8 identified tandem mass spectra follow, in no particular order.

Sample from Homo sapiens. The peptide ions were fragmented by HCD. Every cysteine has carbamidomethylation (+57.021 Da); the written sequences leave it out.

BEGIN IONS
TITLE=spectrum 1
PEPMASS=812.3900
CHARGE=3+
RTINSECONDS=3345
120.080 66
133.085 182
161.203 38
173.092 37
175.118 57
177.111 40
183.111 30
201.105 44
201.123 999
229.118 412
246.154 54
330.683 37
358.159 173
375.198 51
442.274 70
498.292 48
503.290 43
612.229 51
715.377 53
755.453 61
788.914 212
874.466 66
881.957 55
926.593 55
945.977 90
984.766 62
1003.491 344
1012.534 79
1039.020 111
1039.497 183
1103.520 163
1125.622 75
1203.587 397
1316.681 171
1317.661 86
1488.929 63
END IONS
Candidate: DLEADENAFLIAEEEELKEAR via the M+1 peak
Confidence: 85%
Alternatives: other [15%]
Molecular formula: C104H164N26O41
Share of listed intensity explained: 73%
Cleavages seen: 13 of 20
Taxon: Homo sapiens
Fragment ions: imm(F) 120.080, y1 175.118, a2 201.123, b2 229.118, y2 246.154, b3 358.159, y3 375.198, y4 503.290, y12^2 715.377, y13^2 788.914, y7 874.466, y16^2 945.977, y8 1003.491, y18^2 1039.020, y19^2 1103.520, y10 1203.587, y11 1316.681

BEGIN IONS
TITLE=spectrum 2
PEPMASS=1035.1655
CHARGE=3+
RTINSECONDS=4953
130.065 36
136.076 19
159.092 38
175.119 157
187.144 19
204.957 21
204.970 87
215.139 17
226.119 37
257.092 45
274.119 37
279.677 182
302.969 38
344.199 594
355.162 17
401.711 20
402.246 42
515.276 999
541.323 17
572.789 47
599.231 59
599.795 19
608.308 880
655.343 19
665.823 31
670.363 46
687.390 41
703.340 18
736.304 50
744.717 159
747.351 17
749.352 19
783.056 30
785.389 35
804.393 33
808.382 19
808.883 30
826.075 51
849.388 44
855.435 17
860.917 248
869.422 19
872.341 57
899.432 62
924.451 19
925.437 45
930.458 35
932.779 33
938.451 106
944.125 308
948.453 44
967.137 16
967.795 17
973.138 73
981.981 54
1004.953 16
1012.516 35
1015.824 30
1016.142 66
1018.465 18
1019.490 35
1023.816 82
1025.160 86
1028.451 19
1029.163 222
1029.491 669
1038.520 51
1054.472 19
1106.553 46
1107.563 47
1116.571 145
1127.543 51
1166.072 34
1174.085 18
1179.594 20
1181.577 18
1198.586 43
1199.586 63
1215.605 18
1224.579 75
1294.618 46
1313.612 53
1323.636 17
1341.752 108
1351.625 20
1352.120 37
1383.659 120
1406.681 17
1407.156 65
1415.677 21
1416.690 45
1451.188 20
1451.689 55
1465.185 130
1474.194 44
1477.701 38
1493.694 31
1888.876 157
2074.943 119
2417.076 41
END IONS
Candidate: WSPQEEDRIIEGGIYDADLNDERVQR
Confidence: 99%
Molecular formula: C132H203N39O48
Share of listed intensity explained: 77%
Cleavages seen: 19 of 25
Taxon: Homo sapiens
Fragment ions: imm(Y) 136.076, imm(W) 159.092, y1 175.119, internal PQ 226.119, b2 274.119, y4^2 279.677, y5^2 344.199, internal PQE 355.162, y6^2 401.711, y3 402.246, y8^2 515.276, y4-NH3 541.323, y9^2 572.789, internal PQEED 599.231, y10-NH3^2 599.795, y10^2 608.308, y11^2 665.823, y5-NH3 670.363, y5 687.390, y12^2 747.351, b13^2 749.352, y6-NH3 785.389, y15^2 860.917, b7 872.341, y7-NH3 899.432, y16^2 925.437, y24^3 944.125, y25^3 973.138, y17^2 981.981, y8-NH3 1012.516, b8 1028.451, precursor-H2O^3 1029.163, precursor-NH3^3 1029.491, y18^2 1038.520, y19-H2O^2 1107.563, y19^2 1116.571, y9-NH3 1127.543, y20^2 1174.085, y10-NH3 1198.586, y10-NH3 13C 1199.586, y10 1215.605, y22-NH3^2 1294.618, y11-NH3 1313.612, b23^2 1351.625, b23^2 13C 1352.120, b11 1383.659, y24-H2O^2 1406.681, y24^2 1415.677, b25^2 1465.185, y12 1493.694, b16 1888.876, b18 2074.943, b21 2417.076

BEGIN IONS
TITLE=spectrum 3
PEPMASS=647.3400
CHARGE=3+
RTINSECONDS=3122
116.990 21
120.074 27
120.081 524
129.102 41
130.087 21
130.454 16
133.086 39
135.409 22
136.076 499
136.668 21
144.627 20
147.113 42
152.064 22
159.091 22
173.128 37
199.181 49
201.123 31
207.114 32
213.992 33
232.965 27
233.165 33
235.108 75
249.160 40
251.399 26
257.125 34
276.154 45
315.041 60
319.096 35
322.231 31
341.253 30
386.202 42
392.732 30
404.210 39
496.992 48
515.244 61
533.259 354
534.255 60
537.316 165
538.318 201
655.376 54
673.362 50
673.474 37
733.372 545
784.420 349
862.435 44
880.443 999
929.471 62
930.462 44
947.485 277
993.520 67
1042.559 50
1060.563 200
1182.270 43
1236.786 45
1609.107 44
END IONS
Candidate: ILQQTAEYIFSLEQEK
Confidence: 99%
Molecular formula: C88H138N20O29
Share of listed intensity explained: 79%
Cleavages seen: 9 of 15
Taxon: Homo sapiens
Fragment ions: imm(F) 120.081, y1-H2O 129.102, y1-NH3 130.087, imm(Y) 136.076, y1 147.113, internal SL-CO 173.128, a2 199.181, internal SL 201.123, internal FS-CO 207.114, internal FS 235.108, internal QQ 257.125, y2 276.154, y3-H2O 386.202, y3 404.210, y4-H2O 515.244, y4 533.259, b6 655.376, y6 733.372, b7 784.420, y7-H2O 862.435, y7 880.443, b8-H2O 929.471, b8-NH3 930.462, b8 947.485, y8 993.520, b9-H2O 1042.559, b9 1060.563

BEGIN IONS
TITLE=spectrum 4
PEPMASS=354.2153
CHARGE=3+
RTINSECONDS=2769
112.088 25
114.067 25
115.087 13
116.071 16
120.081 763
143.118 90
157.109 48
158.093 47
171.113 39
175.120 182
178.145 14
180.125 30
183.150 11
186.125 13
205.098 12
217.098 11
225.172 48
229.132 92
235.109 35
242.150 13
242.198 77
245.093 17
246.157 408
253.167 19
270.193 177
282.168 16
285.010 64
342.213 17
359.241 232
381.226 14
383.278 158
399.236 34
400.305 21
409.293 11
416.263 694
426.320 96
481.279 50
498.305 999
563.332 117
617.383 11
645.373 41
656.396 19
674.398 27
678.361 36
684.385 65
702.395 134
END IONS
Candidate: RILDFGLAR
Confidence: 99%
Molecular formula: C48H81N15O12
Share of listed intensity explained: 92%
Cleavages seen: 7 of 8
Taxon: Homo sapiens
Fragment ions: imm(R-NH3) 112.088, imm(F) 120.081, internal GL-CO 143.118, y1-H2O 157.109, y1-NH3 158.093, internal GL 171.113, y1 175.120, y3^2 180.125, internal FG 205.098, y2-NH3 229.132, internal GLA 242.150, a2 242.198, y2 246.157, b2-NH3 253.167, b2 270.193, y5^2 282.168, y3-NH3 342.213, y3 359.241, b3 383.278, y4-NH3 399.236, y4 416.263, b4-NH3 481.279, b4 498.305, y5 563.332, a5 617.383, b5 645.373, a6 674.398, y6 678.361, b6-H2O 684.385, b6 702.395

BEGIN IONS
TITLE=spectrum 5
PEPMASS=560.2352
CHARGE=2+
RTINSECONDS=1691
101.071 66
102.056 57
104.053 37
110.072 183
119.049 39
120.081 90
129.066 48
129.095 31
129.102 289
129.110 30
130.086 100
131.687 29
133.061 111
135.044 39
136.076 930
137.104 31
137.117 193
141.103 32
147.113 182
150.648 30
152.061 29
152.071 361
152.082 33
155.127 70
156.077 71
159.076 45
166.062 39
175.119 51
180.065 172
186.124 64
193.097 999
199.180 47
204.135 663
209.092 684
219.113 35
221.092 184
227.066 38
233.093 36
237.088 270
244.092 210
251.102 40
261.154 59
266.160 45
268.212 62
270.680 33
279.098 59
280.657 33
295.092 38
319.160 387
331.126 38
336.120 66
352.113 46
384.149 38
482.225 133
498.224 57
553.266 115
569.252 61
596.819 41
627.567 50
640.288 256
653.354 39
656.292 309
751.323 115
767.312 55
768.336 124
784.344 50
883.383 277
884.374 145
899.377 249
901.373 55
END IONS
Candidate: (ac)-GHDQSAYDGK
Confidence: 90%
Molecular formula: C46H66N14O19
Share of listed intensity explained: 40%
Cleavages seen: 7 of 9
Fragment ions: imm(Q) 101.071, imm(H) 110.072, y1-H2O 129.102, y1-NH3 130.086, imm(Y) 136.076, y1 147.113, y2-H2O 186.124, y2 204.135, y3 319.160, internal DQS 331.126, internal YDG 336.120, y4 482.225, y5 553.266, y6 640.288, y7-NH3 751.323, y8 883.383

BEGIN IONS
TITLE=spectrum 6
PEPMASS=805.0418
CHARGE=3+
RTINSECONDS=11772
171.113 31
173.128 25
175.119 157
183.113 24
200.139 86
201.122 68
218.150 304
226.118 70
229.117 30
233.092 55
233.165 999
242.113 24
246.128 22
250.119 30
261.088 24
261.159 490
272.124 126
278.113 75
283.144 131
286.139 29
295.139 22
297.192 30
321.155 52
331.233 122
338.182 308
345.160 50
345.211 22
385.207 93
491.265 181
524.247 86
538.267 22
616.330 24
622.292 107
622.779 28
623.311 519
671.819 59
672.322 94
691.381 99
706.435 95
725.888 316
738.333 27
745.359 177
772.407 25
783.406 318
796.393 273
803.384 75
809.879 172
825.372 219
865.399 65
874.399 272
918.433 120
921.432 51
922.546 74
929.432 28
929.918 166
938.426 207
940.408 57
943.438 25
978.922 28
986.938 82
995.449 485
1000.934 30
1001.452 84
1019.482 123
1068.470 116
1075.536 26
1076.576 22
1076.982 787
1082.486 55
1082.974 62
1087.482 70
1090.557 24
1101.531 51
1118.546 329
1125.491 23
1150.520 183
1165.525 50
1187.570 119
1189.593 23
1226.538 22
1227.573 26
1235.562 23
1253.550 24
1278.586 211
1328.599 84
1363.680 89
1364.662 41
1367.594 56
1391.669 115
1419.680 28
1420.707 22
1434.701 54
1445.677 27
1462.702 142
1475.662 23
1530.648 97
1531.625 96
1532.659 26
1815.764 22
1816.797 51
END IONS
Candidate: LFYNQEEFVRFDSDVGEYR
Confidence: 99%
Molecular formula: C110H153N27O35
Share of listed intensity explained: 55%
Cleavages seen: 17 of 18
Fragment ions: y1 175.119, a2 233.165, internal YN-CO 250.119, b2 261.159, internal DVG 272.124, internal YN 278.113, internal VGE 286.139, y2-NH3 321.155, y2 338.182, y4 524.247, b4 538.267, y10^2 622.292, y5 623.311, y11^2 671.819, y11^2 13C 672.322, y6 738.333, y12^2 745.359, y13^2 809.879, y7 825.372, y14-H2O^2 865.399, y14^2 874.399, y15-H2O^2 929.432, y15-NH3^2 929.918, y15^2 938.426, y8 940.408, y16-NH3^2 986.938, y16^2 995.449, y17-NH3^2 1068.470, y17^2 1076.982, y9 1087.482, y18^2 1150.520, y10-NH3 1226.538

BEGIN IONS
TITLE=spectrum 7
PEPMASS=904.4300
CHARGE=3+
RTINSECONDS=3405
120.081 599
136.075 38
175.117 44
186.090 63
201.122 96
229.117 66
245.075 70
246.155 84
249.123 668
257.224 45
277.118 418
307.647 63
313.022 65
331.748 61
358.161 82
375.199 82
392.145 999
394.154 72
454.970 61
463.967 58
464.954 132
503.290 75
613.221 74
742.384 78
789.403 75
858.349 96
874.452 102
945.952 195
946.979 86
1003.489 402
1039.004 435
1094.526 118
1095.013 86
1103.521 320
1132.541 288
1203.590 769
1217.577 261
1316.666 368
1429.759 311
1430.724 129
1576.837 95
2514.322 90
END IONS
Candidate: FEDLEADENAFLIAEEEELKEAR via the M+1 peak
Confidence: 90%
Molecular formula: C118H180N28O45
Share of listed intensity explained: 82%
Cleavages seen: 15 of 22
Taxon: Homo sapiens
Fragment ions: imm(F) 120.081, y1 175.117, internal DL-CO 201.122, internal DL 229.117, internal ED 245.075, y2 246.155, a2 249.123, b2 277.118, internal EDL 358.161, y3 375.199, b3 392.145, y4 503.290, y7 874.452, y8 1003.489, y18^2 1039.004, y19-H2O^2 1094.526, y19-NH3^2 1095.013, y19^2 1103.521, y9 1132.541, y10 1203.590, y21^2 1217.577, y11 1316.666, y12 1429.759, y13 1576.837

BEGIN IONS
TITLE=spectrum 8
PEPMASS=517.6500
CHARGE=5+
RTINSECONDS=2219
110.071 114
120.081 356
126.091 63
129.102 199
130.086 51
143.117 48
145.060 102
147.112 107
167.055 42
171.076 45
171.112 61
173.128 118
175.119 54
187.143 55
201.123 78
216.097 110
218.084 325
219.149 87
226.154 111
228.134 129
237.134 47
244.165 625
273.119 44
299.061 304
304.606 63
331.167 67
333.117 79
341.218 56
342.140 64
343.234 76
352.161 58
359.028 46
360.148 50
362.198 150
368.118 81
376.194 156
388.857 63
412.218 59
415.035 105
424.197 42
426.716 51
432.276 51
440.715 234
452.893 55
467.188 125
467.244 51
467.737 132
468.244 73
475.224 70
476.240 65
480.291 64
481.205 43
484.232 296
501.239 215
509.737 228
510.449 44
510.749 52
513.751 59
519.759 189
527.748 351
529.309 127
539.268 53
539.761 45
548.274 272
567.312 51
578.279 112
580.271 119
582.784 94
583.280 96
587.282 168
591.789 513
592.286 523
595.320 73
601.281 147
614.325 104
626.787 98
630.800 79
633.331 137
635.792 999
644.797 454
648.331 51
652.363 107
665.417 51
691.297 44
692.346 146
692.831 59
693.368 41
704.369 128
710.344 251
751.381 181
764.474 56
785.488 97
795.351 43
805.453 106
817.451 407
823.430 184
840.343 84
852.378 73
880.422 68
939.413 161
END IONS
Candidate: (ac)-GMRDLHESSFSLSGSQIDDHVPK
Confidence: 90%
Molecular formula: C109H170N32O39S
Share of listed intensity explained: 35%
Cleavages seen: 11 of 22
Taxon: Homo sapiens
Fragment ions: imm(H) 110.071, imm(F) 120.081, y1-H2O 129.102, y1-NH3 130.086, y1 147.112, y2-H2O 226.154, y2 244.165, internal GSQ 273.119, y3 343.234, internal DHV 352.161, internal SGSQ 360.148, internal DDH 368.118, y7^2 412.218, internal DDHV 467.188, y8-H2O^2 467.244, y8-NH3^2 467.737, y4 480.291, internal IDDH 481.205, y9^2 519.759, y10-H2O^2 539.268, y10-NH3^2 539.761, y10^2 548.274, y11-H2O^2 582.784, y11-NH3^2 583.280, y11^2 591.789, y11^2 13C 592.286, y5 595.320, y12^2 648.331, y6 710.344, y7 823.430